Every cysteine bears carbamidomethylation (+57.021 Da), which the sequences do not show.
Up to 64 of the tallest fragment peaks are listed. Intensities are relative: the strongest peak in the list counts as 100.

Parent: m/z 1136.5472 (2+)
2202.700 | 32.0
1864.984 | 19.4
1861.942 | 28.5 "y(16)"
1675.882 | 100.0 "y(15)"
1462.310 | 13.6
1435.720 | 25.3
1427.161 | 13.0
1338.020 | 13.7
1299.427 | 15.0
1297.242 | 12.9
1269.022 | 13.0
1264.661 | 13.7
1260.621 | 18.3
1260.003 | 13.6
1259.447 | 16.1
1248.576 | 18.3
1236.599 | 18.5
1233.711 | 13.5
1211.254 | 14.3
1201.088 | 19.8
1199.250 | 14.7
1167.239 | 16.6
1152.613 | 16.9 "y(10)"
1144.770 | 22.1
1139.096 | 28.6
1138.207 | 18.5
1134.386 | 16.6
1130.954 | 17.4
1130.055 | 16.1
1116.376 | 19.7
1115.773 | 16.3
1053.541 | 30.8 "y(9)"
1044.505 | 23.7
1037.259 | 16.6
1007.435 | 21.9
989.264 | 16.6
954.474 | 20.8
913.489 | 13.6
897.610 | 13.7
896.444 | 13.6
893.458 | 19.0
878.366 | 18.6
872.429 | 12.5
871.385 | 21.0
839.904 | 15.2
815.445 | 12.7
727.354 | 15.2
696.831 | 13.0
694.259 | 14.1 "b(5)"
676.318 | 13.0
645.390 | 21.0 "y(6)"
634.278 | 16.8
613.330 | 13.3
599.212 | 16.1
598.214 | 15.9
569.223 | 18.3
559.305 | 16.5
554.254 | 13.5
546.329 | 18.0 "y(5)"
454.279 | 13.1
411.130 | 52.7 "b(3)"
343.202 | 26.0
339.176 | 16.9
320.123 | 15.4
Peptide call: SCYWPALQNVYMNVTQGLK
Conf.: good, 90%
PTMs: only the fixed ones
Formula: C102H154N26O29S2
Monoisotopic mass: 2271.0816 Da
Precursor error: -0.8 ppm
Matched intensity: 23%
Backbone bonds with an ion: 7 of 18
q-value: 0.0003
Source protein: Dynein axonemal heavy chain 17 (Dnah17, Q69Z23)
Protein positions: 259-277
Organism: Mus musculus
Residues the ladder does not order: S1-Y3, A6-N9, Y11-N13, T15-K19

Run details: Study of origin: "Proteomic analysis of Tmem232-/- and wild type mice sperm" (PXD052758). Taxonomy: Mus musculus. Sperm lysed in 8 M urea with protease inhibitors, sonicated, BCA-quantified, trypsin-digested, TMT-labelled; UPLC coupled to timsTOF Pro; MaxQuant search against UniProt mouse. The sample: material: sperm from caudal epididymis; time: 8 weeks old; multiplexed genotypes: Tmem232 knockout and wild type. Proteolysis: trypsin. Recorded on timsTOF Pro. Note that fragments of known charge are reported as if singly charged.